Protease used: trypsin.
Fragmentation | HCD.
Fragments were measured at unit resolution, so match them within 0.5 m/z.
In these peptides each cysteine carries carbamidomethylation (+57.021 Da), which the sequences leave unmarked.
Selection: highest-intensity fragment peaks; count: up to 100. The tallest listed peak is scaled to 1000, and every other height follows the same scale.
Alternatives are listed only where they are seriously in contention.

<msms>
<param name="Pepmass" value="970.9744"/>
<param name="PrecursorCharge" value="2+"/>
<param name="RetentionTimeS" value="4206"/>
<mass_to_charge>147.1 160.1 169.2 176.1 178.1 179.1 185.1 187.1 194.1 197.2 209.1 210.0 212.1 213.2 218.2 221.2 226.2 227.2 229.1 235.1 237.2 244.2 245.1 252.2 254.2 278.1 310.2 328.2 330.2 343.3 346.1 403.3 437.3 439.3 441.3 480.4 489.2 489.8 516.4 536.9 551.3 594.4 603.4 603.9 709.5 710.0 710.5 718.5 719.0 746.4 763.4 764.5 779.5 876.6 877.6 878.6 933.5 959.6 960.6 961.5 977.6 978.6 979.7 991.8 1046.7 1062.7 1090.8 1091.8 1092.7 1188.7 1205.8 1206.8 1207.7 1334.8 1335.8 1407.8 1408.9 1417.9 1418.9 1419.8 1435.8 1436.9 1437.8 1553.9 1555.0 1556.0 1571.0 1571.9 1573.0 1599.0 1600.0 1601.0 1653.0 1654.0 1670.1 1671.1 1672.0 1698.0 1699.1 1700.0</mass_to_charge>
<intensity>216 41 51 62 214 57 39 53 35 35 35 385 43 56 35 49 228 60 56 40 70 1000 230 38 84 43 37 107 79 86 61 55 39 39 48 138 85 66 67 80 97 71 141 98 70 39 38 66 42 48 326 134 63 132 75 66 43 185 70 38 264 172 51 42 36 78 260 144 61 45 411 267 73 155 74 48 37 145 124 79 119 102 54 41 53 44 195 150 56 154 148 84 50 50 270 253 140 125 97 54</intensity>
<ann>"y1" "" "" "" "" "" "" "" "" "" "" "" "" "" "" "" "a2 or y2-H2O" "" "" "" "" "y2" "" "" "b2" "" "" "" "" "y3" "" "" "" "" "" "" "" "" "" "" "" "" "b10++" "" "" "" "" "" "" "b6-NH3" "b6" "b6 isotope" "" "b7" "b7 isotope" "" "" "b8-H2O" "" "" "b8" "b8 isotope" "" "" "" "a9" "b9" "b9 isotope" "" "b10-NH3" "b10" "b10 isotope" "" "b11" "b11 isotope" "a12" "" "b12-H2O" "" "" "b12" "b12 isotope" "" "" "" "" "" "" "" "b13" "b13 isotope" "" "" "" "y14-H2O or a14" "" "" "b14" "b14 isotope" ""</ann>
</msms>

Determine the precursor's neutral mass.
Taking the proton mass 1.00728 off the m/z and then multiplying by 2 gives 1939.934 Da.

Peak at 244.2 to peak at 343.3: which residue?
The gap amounts to 99.1; the matching residue is valine (V) at residue mass 99.1.

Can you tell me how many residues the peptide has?
16 residues in total.

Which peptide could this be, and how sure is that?
RPCFSDLTLDETYVPK [confident, 99%]